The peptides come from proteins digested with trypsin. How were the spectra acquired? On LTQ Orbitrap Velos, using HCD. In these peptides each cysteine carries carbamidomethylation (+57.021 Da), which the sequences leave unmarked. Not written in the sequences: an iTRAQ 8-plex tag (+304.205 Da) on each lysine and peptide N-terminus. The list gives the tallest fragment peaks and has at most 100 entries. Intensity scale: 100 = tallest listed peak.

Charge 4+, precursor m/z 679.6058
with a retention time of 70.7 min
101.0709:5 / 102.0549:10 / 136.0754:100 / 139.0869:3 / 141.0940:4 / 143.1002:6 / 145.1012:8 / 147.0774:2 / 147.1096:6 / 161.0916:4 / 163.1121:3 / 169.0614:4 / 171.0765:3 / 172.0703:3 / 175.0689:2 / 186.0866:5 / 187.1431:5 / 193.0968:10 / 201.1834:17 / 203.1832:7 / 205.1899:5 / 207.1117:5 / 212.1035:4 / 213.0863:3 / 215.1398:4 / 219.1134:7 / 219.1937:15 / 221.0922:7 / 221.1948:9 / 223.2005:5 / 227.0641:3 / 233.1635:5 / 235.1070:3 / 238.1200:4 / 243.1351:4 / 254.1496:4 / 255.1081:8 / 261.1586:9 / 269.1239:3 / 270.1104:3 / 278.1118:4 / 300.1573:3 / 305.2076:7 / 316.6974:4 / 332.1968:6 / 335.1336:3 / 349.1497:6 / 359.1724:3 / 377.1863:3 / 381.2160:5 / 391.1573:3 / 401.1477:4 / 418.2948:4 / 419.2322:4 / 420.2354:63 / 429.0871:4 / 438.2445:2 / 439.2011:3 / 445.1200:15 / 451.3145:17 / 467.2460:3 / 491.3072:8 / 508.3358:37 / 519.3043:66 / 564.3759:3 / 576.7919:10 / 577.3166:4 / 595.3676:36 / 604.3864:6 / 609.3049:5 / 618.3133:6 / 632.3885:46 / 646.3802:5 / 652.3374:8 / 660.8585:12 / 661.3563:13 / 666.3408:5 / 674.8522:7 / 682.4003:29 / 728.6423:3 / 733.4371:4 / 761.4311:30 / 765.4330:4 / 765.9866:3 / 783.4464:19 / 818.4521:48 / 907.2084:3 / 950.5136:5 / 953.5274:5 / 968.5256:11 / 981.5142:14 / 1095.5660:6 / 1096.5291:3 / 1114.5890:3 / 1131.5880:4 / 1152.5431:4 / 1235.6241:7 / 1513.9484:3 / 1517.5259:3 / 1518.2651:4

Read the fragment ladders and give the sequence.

The 4+ precursor ion, m/z 679.6058, has neutral mass 2714.394 Da.

y series from the C-terminal end, starting value H2O + H+ (19.018):
y1 451.3145: +432.2967 = K(+304.21)
y2 508.3358: +57.0213 = G
y3 595.3676: +87.0318 = S
y4 682.4003: +87.0327 = S
y5 783.4464: +101.0461 = T
y7 968.5256: +185.0792 = a gap (could be A + N, or G + Q, in either order)
y8 1131.5880: +163.0624 = Y
How far from the last y ion to MH+? 1583.81 = a stretch of undetermined residues

Here is the b series, read from the N-terminus and starting from a proton (1.007):
b1 420.2354: +419.2281 = D with the terminal +304.21
b2 519.3043: +99.0689 = V
b3 632.3885: +113.0842 = L/I
b4 761.4311: +129.0426 = E
b5 818.4521: +57.0210 = G
b6 981.5142: +163.0621 = Y

Across the two ladders, b 981.5142 to the complement of y 1131.5880: 603.31 = a stretch of undetermined residues

Result: DVLEGY[603.31 Da]Y[185.0792 Da]TSSGK, incomplete where a mass is shown. Mass does not tell L from I, so L stands for either.

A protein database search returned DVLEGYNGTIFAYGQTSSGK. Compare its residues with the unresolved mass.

- NGTIFA: calculated 603.302, observed 603.31
- GQ: calculated 185.080, observed 185.0792
Total: 2714.401 Da calculated, 2714.394 Da from the precursor.

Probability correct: 99%
Labelled peaks: 101.0709 (immonium Q), 102.0549 (immonium E), 136.0754 (immonium Y), 147.0774 (internal SS-CO), 172.0703 (internal NG), 175.0689 (internal SS), 186.0866 (internal GQ), 187.1431 (internal TI-CO), 193.0968 (internal GY-CO), 207.1117 (internal AY-CO), 215.1398 (internal TI), 219.1134 (internal FA), 221.0922 (internal GY), 233.1635 (internal IF-CO), 235.1070 (internal AY), 243.1351 (internal LE), 261.1586 (internal IF), 278.1118 (internal YN), 300.1573 (internal LEG), 305.2076 (intact tag), 332.1968 (internal IFA), 335.1336 (internal GYN), 349.1497 (internal YGQ), 419.2322 (internal GTIF), 420.2354 (b1), 439.2011 (internal FAYG), 451.3145 (y1), 491.3072 (a2), 508.3358 (y2), 519.3043 (b2), 595.3676 (y3), 632.3885 (b3), 666.3408 (y10-H2O(2+)), 682.4003 (y4), 733.4371 (a4), 761.4311 (b4), 765.4330 (y5-H2O), 783.4464 (y5), 818.4521 (b5), 950.5136 (y7-H2O), 953.5274 (a6), 968.5256 (y7), 981.5142 (b6), 1131.5880 (y8), 1235.6241 (b9-H2O)